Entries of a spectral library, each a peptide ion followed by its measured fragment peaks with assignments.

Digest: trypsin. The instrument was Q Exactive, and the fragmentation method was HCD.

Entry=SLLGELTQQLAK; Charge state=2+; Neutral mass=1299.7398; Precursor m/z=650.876
# mz|rel_int|Annotation
101.07|418|Imm-Q
102.06|707|Imm-E
109.72|356|
110.07|897|
120.08|1484|
129.10|1072|y1-H2O
130.09|847|y1-NH3
136.08|587|
141.10|414|
143.12|554|int(LG-CO)
147.11|1749|y1
169.10|339|
171.11|1488|int(LG)
173.13|10000|a2
175.12|388|
183.15|289|
187.07|521|int(GE)
197.09|675|
199.18|503|int(LL-CO)
201.12|8540|b2
215.14|358|int(LT)
218.15|1324|y2
227.18|321|int(LL)
230.11|298|int(TQ)
240.13|312|
243.13|335|int(EL)
251.15|351|
258.15|353|
260.20|398|
269.19|378|
296.20|418|b3-H2O
300.16|1744|int(LGE)
314.21|811|b3
331.23|785|y3
358.17|516|int(TQQ)
371.23|393|
413.24|312|int(LLGE)
442.27|367|
459.29|1008|y4
471.26|547|int(LTQQ)
472.28|318|a5
482.26|364|b5-H2O
486.30|362|
500.27|366|b5
542.30|364|
570.33|506|y5-NH3
587.35|1009|y5
657.32|350|
678.36|427|
688.40|3831|y6
752.39|290|
770.41|632|
791.44|409|
801.48|3040|y7
841.45|349|
920.48|603|
930.53|1498|y8
969.54|417|y9-H2O
970.53|478|b9
987.55|7886|y9
1049.52|1707|
1100.63|2834|y10
1162.60|416|
1299.66|393|
Reliability: 0.99

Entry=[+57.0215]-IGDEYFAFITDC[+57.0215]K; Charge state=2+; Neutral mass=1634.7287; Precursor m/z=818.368
# mz|rel_int|Annotation
101.07|439|
110.07|470|
117.94|424|
120.08|1040|Imm-F
129.10|660|y1-H2O
130.09|331|y1-NH3
136.08|1538|Imm-Y
143.12|7256|a1
147.11|713|y1
171.11|802|b1
175.12|582|
179.05|406|
183.15|345|
187.14|497|int(IT-CO)
197.13|354|int(IT-H2O)
199.11|897|
200.14|369|a2
215.14|646|int(IT)
218.15|302|
219.08|297|
228.13|989|b2
233.13|940|
243.13|288|
245.08|281|int(DE)
261.12|1289|
268.17|289|
272.17|330|
278.15|1019|
296.16|1242|
298.14|515|
301.50|290|
307.14|1349|y2
332.20|692|int(AFI)
335.18|355|
343.16|1014|b3
360.19|850|
408.14|295|int(DEY)
422.17|579|y3
427.18|486|
431.23|2028|
459.22|2350|
472.20|1505|b4
523.22|1647|y4
530.30|391|
531.26|481|
558.31|785|
607.28|367|a5
635.27|753|b5
636.30|1024|y5
778.38|351|
782.34|309|b6
783.37|1191|y6
801.42|620|
853.37|329|b7
854.41|1371|y7
964.46|277|
1001.48|1305|y8
1061.51|10000|
1160.59|535|
1164.55|856|y9
1293.59|387|y10
1408.61|450|y11
1420.70|876|
1465.64|998|y12
Reliability: 0.90

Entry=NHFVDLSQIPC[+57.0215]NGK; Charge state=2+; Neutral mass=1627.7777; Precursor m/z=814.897
# mz|rel_int|Annotation
101.07|198|Imm-Q
110.07|958|Imm-H
120.08|278|Imm-F
129.10|353|y1-H2O
130.09|206|y1-NH3
136.08|237|
147.11|728|y1
169.10|202|
204.13|349|y2
224.11|392|a2
235.08|2133|b2-NH3
247.14|321|int(FV)
252.11|5737|b2
301.52|402|
318.18|810|y3
329.18|804|int(LSQ)
372.14|319|int(PC[+57.0215]N)
373.28|352|
381.17|272|b3-H2O
382.15|665|b3-NH3
394.18|724|
399.18|3257|b3
429.16|206|int(PC[+57.0215]NG)
442.27|1102|int(LSQI)
443.21|211|y8-H2O^2+
478.21|295|y4
481.22|270|b4-NH3
498.25|809|b4
537.34|394|
555.35|624|
557.25|302|
558.23|1322|y5-NH3
575.26|10000|y5
596.25|305|b5-NH3
613.27|718|b5
614.43|230|
654.33|230|
656.35|203|
688.35|787|y6
709.33|228|b6-NH3
726.36|884|b6
750.35|265|
757.88|386|y13^2+
778.37|204|
796.38|287|
797.36|299|
797.88|221|
805.90|301|parent-H2O^2+
806.38|1015|parent-NH3^2+
806.90|635|
830.42|297|
903.43|961|y8
923.43|797|b8-H2O
940.48|236|
941.44|1045|b8
1016.52|393|y9
1017.51|257|
1037.52|335|b9-NH3
1054.53|1807|b9
1131.54|782|y10
1149.60|228|
1177.44|208|
1230.62|1288|y11
1377.68|1328|y12
Reliability: 0.99

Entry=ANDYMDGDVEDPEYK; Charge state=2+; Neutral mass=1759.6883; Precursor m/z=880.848
# mz|rel_int|Annotation
114.61|332|
129.10|436|y1-H2O
130.09|503|y1-NH3
136.08|2186|Imm-Y
141.07|434|
147.11|1973|y1
169.06|902|b2-NH3
186.09|2537|b2
200.14|419|
201.12|1153|int(VE-CO)
216.16|397|
217.08|827|
227.10|440|int(PE)
229.12|1573|int(VE)
230.08|488|int(ND)
242.15|1550|
244.09|316|
251.10|1186|int(DY-CO)
260.20|336|
279.10|1527|int(DY)
284.09|950|b3-NH3
301.11|8174|b3
301.51|667|
310.18|2162|y2
390.17|473|int(PEY)
393.14|888|int(NDY)
410.14|334|int(DYM)
419.16|1943|
436.18|2209|a4
447.15|437|b4-NH3
452.25|452|
464.18|1143|b4
504.21|1168|
516.25|355|
518.28|332|
519.22|329|
536.27|10000|y4
633.30|484|
651.30|1808|y5
702.30|1247|
734.36|1063|
767.36|1495|
767.85|495|
780.34|1753|y6
781.33|346|
798.42|1564|
805.39|1299|
863.42|869|
864.42|1459|
1031.26|369|
1031.49|6963|
1051.46|3699|y9
1052.45|1434|
1146.51|2812|
1166.48|4705|y10
1173.53|352|
1229.55|947|
1293.56|2362|
1297.54|2925|y11
1298.52|2098|
1404.59|1011|
1460.59|1163|y12
1461.57|492|
1575.58|367|
Reliability: 0.99